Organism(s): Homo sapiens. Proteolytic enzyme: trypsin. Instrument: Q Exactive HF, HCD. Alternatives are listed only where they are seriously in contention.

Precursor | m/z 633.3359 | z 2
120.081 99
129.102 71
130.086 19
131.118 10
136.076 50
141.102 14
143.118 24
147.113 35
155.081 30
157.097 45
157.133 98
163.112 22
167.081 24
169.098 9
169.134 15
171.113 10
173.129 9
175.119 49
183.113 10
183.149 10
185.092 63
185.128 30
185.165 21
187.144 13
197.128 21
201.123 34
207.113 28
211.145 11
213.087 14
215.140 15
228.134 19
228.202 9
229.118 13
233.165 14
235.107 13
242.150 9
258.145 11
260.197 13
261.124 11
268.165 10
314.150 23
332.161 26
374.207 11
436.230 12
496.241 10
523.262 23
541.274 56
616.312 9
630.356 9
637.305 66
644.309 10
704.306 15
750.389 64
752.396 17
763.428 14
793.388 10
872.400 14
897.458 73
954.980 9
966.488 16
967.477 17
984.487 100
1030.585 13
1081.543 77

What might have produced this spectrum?
AIPSFLNSFNR [almost certain]

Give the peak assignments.
Imm-F 120.081, PS-28 internal 157.097, a2 157.133, PS-18 internal 167.081, y1 175.119, IP-28 internal 183.149, PS internal 185.092, b2 185.128, SF-28 internal 207.113, IP internal 211.145, LN internal 228.134, SF internal 235.107, PSF-18 internal 314.150, PSF internal 332.161, y3 436.230, y4 523.262, y9^2+ 541.274, y5 637.305, y6 750.389, y7 897.458, y8-18 966.488, y8 984.487, y9 1081.543

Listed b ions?
b2.